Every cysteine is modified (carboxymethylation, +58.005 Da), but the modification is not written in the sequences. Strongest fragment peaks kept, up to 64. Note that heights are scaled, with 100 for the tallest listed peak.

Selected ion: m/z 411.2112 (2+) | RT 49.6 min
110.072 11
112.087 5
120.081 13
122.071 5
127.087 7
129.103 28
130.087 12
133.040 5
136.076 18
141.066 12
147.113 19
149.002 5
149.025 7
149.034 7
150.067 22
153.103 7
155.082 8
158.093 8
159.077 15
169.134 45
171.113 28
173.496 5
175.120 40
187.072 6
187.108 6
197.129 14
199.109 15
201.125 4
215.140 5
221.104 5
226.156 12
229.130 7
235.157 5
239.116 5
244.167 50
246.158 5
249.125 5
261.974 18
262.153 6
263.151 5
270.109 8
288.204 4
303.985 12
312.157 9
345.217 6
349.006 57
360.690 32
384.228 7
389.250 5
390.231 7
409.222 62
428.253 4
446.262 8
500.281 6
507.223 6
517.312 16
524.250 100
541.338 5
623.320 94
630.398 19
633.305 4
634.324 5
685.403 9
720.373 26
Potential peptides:
* TPVDYAR 0.99
PTMs: none | Molecular formula: C36H56N10O12 | Monoisotopic mass: 820.4079 Da | Explained intensity: 51% | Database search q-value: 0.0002 | Protein's organism: Homo sapiens
Peak assignments: 175.120: y1; 246.158: y2; 409.222: y3; 524.250: y4; 623.320: y5; 720.373: y6; 360.690: y6++; 199.109: b2; 158.093: y1-NH3; 229.130: y2-NH3; 507.223: y4-NH3; 171.113: a2; 169.134: int(PV-CO); 197.129: int(PV); 312.157: int(PVD); 112.087: imm(R-NH3); 136.076: imm(Y)

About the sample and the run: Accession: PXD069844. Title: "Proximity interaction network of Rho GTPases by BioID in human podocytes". The sample was prepared from Homo sapiens. The sample: material: immortalized podocytes, streptavidin pulldown; treatment: BioID bait Rac1; genotype: wild type. The protein sample was treated with trypsin for digestion. Spectrometer: Orbitrap Fusion.